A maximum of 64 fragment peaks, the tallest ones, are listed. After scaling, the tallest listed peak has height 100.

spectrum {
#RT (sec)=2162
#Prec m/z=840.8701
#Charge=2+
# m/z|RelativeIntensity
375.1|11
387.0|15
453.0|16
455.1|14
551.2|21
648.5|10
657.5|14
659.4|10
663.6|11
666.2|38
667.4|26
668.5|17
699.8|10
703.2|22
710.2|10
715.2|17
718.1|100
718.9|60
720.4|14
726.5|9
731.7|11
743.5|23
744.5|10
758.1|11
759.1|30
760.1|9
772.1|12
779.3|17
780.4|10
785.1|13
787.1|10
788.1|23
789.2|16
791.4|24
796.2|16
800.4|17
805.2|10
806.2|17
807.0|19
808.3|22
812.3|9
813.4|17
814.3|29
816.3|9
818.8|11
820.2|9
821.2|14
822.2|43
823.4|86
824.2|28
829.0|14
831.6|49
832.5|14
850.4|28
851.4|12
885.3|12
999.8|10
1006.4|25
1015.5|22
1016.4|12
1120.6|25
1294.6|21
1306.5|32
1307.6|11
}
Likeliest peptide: C[Carbamidomethyl]DVGENGVAIDSTDTK
Certainty: 99%
Monoisotopic mass: 1679.7308 Da; Error: -3.1 ppm; Intensity explained: 28%; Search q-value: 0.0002; Neutral mass: 1679.726 Da; Residues whose order the peaks leave open: C1-V3, G4-E5, G7-V8, S12-K16
Peak annotations:
m/z 551.2: y5
m/z 666.2: y6
m/z 779.3: y7
m/z 850.4: y8
m/z 1006.4: y10
m/z 1120.6: y11
m/z 1306.5: y13
m/z 375.1: b3
m/z 1015.5: b10
m/z 715.2: b7-17
m/z 814.3: b8-17
m/z 885.3: b9-17
m/z 831.6: precursor-18^2
m/z 780.4: y7 M+1
m/z 851.4: y8 M+1
m/z 1016.4: b10 M+1
m/z 1307.6: y13 M+1

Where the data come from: Enzyme: trypsin. Peptides were fragmented with CID. Fragment masses are of low resolution, good to about 0.5 m/z.